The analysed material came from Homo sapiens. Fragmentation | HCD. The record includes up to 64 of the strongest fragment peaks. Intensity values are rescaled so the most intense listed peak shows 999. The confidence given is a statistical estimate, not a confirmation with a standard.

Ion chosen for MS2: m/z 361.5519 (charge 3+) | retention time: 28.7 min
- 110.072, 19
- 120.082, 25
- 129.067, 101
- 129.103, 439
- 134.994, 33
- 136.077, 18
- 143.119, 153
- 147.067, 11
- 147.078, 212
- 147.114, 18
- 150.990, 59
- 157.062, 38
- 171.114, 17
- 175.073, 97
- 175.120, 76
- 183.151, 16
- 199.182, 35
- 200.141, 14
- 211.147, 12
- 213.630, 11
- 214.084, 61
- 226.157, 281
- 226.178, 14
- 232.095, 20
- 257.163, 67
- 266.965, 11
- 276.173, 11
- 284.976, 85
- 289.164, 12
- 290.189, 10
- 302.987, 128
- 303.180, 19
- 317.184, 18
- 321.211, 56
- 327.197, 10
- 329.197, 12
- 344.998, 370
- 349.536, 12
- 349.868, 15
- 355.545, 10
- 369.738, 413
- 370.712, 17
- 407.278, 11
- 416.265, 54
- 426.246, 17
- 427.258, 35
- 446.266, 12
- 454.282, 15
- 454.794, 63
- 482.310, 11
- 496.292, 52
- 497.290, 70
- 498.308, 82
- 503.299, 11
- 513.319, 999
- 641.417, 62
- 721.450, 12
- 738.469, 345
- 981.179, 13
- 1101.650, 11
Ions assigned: [(175.120, "y1 +R"), (303.180, "y2 +Q"), (416.265, "y3 +L"), (513.319, "y4 +P"), (257.163, "y4++"), (641.417, "y5 +K"), (321.211, "y5++"), (738.469, "y6 +P"), (369.738, "y6++"), (454.794, "y8++ +GI"), (498.308, "y9++ +S"), (175.073, "b2 +SS"), (232.095, "b3 +G"), (496.292, "y4-NH3"), (157.062, "b2-H2O"), (214.084, "b3-H2O"), (147.078, "a2"), (355.545, "prec-H2O+++"), (143.119, "internal-GI-CO"), (171.114, "internal-GI"), (183.151, "internal-IP-CO"), (211.147, "internal-IP"), (226.157, "internal-PK")]
Proposed peptides:
1. SSGIPKPLQR, confident
Modifications: none; Matched intensity: 65%; Cleavages seen: 9 of 9; Protein match: Aminopeptidase O (AOPEP, Q8N6M6); Observed mass: 1081.634 Da